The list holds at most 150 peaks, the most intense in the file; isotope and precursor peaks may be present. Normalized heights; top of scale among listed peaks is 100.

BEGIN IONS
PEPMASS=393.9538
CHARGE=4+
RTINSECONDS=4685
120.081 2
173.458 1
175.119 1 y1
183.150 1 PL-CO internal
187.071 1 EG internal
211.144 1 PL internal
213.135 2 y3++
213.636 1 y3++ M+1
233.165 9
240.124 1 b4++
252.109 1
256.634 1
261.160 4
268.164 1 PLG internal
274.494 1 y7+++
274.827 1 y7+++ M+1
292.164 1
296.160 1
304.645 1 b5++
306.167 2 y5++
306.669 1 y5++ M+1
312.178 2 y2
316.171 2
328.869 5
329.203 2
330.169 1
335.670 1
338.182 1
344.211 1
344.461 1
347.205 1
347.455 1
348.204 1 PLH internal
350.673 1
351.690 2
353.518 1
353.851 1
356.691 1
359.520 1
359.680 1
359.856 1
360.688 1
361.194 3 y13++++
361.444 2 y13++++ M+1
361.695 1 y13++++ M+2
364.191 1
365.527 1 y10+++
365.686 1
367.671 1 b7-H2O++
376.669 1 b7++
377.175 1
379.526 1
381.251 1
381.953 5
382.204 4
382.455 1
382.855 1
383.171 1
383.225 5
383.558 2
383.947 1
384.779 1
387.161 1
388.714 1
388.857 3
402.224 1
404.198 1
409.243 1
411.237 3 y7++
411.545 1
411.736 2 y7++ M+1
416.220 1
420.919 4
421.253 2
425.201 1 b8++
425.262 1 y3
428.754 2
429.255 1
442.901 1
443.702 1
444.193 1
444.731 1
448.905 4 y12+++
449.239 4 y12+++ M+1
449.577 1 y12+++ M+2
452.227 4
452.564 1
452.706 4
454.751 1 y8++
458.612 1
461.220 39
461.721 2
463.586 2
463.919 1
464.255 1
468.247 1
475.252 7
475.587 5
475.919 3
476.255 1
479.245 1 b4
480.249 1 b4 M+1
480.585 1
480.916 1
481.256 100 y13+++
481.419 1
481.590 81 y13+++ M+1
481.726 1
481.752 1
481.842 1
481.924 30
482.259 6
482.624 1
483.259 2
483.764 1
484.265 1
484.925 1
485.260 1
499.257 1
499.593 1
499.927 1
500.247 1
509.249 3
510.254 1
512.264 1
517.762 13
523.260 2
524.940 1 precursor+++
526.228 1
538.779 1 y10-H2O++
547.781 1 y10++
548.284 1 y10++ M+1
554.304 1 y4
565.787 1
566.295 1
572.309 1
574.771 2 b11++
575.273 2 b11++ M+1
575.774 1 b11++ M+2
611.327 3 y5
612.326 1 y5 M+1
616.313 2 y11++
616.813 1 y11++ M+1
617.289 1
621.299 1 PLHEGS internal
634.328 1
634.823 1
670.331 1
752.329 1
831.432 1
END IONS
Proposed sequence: MPLHEGSPLGELHR
Probability: 99%
Modifications: none; Molecular formula: C68H109N21O20S; Calculated mass: 1571.7878 Da; Precursor mass error: -1.1 ppm; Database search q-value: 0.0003; From protein: U7 snRNA-associated Sm-like protein LSm11 (Lsm11, Q8BUV6); Position in protein: 149-162; Stretches of unproven order: none

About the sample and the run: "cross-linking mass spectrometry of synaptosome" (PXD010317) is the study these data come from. Sample organism: Mus musculus. Synaptosomes/microsomes isolated by sucrose-gradient centrifugation, cross-linked with 1 mM DSSO, reduced, alkylated, Lys-C/trypsin digested, SCX fractionated; C18 reversed-phase LC on Orbitrap with CID-MS2-MS3-ETD-MS2 acquisition. Recorded for this sample: run type: fraction series; strain: C57BL/6; material: hippocampus; extract: synaptosome fraction; treatment: DSSO cross-linking; fraction: SCX fraction 19. Digestion protease: trypsin. Instrument: LTQ Orbitrap Elite; fragmentation: CID.